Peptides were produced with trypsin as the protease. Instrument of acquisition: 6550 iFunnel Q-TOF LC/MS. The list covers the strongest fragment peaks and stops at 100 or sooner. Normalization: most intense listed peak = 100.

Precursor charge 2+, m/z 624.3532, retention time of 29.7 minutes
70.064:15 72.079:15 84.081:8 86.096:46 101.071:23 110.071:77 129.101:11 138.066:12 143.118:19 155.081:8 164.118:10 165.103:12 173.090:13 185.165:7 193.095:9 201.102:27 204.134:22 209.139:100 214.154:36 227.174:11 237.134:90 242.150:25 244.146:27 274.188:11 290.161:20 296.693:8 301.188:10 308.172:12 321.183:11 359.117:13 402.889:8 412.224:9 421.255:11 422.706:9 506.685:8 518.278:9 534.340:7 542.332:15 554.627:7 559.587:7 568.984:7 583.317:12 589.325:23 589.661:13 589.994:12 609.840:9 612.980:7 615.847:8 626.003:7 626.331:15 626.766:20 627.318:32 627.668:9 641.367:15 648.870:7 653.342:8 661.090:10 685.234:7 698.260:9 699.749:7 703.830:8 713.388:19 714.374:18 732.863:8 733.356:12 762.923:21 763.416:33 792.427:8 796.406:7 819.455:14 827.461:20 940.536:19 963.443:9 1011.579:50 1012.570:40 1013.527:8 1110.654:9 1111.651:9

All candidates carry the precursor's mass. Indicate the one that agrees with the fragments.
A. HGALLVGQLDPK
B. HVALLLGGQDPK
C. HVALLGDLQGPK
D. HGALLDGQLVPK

C = HVALLGDLQGPK. Match counts for b and y ions: 1 for A, 9 for B, 11 for C and 1 for D.

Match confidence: 99%
Peak identities:
a2: 209.14
b2: 237.13
immonium H: 110.07
y10: 1011.58
immonium L/I: 86.10
int(LQ-28): 214.15
int(LQ): 242.15
immonium Q: 101.07
y8: 827.46
b3-18: 290.16
y9: 940.54
y7: 714.37
y5: 542.33
immonium V: 72.08
immonium P: 70.06
b3: 308.17
b4: 421.26
int(LL): 227.17
y1-18: 129.10
y3: 301.19
y11 M+1: 1111.65
y11: 1110.65
y4-17: 412.22
int(GP): 155.08
precursor-17^2: 615.85
immonium K-17: 84.08
b5: 534.34